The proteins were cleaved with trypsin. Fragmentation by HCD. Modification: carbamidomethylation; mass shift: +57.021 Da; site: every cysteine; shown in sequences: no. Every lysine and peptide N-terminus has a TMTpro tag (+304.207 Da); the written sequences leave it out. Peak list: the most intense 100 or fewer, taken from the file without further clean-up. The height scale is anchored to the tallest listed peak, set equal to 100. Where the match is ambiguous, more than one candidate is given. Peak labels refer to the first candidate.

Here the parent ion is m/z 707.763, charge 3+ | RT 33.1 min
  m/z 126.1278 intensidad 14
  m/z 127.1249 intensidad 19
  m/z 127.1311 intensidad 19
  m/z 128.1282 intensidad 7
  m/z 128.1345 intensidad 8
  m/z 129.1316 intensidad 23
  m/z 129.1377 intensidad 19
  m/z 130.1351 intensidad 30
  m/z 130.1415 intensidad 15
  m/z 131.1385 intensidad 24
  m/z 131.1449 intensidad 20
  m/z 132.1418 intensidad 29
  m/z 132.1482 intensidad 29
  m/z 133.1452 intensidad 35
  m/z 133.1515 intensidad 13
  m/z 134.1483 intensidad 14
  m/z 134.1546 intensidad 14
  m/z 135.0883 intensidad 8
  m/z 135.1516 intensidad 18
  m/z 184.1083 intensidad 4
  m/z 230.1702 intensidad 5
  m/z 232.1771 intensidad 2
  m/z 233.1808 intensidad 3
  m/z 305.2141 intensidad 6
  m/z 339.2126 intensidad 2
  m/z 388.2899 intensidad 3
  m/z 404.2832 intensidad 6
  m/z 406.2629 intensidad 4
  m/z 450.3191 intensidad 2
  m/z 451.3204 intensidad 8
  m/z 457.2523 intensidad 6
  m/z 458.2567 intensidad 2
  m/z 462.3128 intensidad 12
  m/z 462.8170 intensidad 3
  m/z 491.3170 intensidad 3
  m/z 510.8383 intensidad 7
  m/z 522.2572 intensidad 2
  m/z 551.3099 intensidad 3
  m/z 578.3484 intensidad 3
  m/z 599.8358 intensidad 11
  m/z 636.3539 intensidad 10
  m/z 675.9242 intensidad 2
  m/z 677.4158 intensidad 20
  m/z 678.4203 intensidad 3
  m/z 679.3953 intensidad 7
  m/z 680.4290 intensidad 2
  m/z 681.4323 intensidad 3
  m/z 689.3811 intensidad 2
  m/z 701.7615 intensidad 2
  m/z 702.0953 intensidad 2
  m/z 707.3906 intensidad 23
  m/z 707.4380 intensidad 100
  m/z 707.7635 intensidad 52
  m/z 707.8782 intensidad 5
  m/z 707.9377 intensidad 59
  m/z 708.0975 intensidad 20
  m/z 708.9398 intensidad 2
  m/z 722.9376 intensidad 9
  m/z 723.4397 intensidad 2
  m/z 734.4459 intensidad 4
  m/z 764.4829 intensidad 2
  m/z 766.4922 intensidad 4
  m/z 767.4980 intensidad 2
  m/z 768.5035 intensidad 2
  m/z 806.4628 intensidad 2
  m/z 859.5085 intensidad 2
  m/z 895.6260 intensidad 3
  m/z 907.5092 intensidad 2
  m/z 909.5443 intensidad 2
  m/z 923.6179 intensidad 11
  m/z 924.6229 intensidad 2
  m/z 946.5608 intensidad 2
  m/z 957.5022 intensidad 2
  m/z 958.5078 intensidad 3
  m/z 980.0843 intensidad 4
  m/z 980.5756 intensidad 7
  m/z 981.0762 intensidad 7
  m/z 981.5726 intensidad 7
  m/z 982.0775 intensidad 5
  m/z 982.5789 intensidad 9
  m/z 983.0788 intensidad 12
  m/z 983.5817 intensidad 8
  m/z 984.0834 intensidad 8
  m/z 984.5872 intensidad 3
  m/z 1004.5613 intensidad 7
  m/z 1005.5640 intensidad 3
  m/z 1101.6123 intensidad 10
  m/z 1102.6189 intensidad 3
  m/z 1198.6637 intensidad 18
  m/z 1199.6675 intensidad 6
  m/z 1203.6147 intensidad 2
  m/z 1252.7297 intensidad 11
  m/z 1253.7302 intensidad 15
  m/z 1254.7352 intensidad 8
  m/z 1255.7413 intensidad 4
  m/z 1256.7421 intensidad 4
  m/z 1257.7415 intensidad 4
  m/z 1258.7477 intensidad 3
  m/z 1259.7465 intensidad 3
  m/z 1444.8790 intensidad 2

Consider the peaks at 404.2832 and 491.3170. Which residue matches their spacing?
The observed gap, 87.0338, agrees with the residue mass of serine (S), 87.0320.

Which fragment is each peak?
precursor^3 (707.7635), reporter ion (133.1452), reporter ion (130.1351), reporter ion (132.1482), reporter ion (132.1418), reporter ion (131.1385), reporter ion (129.1316), y3 (677.4158), reporter ion (131.1449), precursor^3 isotope (708.0975), reporter ion (129.1377), reporter ion (127.1249), reporter ion (127.1311), reporter ion (135.1516), y8 (1198.6637), reporter ion (130.1415), reporter ion (134.1546), reporter ion (134.1483), reporter ion (126.1278), reporter ion (133.1515), b3^2 (462.3128), y8^2 (599.8358), b3 (923.6179), y7 (1101.6123), b8^2 (722.9376), reporter ion (128.1345), y1 (451.3204), y6 (1004.5613), reporter ion (128.1282), b4^2 (510.8383), cleaved tag (305.2141), y8 isotope (1199.6675), b1 (404.2832), y3 isotope (678.4203), b2 (491.3170), y7^2 (551.3099), a3 (895.6260), y6 isotope (1005.5640), y7 isotope (1102.6189), b3^2 isotope (462.8170), y10^2 (859.5085), int(PPPTE) (522.2572), y4 (806.4628), b8 (1444.8790), y3^2 (339.2126), b8^2 isotope (723.4397), b3 isotope (924.6229), y5 (907.5092)

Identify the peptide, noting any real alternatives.
VSKPPPTEPEK (firm, 99%)

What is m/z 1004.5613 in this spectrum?
The m/z 1004.5613 peak is y6, meaning the last 6 residues (PTEPEK), charge 1+.

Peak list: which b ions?
b1, b2, b3, b4 and b8.

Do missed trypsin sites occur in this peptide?
Missed cleavages: none.

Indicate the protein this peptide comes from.
Protein piccolo (Pclo, Q9QYX7), residues 970 to 980.